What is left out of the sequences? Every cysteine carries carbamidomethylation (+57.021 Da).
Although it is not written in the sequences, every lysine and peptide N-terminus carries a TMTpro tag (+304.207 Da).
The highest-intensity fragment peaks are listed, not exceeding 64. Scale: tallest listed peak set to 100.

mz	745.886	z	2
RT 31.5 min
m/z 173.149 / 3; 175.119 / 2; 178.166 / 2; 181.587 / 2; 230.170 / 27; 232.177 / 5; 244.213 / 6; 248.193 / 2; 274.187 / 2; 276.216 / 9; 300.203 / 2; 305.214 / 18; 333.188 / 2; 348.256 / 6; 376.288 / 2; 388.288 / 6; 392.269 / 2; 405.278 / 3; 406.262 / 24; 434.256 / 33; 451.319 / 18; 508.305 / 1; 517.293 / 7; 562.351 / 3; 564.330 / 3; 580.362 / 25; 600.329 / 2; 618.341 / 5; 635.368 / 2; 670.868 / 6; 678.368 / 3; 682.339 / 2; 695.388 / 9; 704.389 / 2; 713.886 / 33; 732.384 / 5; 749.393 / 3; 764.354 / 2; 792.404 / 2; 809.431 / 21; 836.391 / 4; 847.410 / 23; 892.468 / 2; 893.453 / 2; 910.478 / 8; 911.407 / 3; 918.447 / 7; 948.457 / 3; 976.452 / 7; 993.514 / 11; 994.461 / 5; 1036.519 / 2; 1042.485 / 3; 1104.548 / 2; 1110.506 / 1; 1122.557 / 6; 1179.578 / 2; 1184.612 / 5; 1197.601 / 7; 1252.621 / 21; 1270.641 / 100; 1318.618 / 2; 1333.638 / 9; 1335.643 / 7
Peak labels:
305.214  tag ion
406.262  a1
434.256  b1
451.319  y1
517.293  b2-CH4SO
562.351  y2-H2O
580.362  y2
618.341  b3-CH4SO
678.368  y3-NH3
682.339  b3
695.388  y3
713.886  p-CH4SO^2
732.384  b4-CH4SO
792.404  y4-NH3
809.431  y4
847.410  b5-CH4SO
892.468  y5-H2O
893.453  y5-NH3
910.478  y5
911.407  b5
976.452  b6-CH4SO
993.514  y6-CH4SO
Shortlist:
- EM[+15.9949]TNDEK: 99%
Calculated monoisotopic mass: 1489.7580 Da
Protein match: DNA topoisomerase 1 (Top1, Q04750)
Measured neutral mass: 1489.757 Da

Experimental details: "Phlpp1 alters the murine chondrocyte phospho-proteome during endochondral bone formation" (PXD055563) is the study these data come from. Organism: Mus musculus. Sample conditions: material: chondrocytes; extract: total protein (unenriched); fraction: 01. Protein cleavage by trypsin. Analysis was carried out on Orbitrap Fusion Lumos.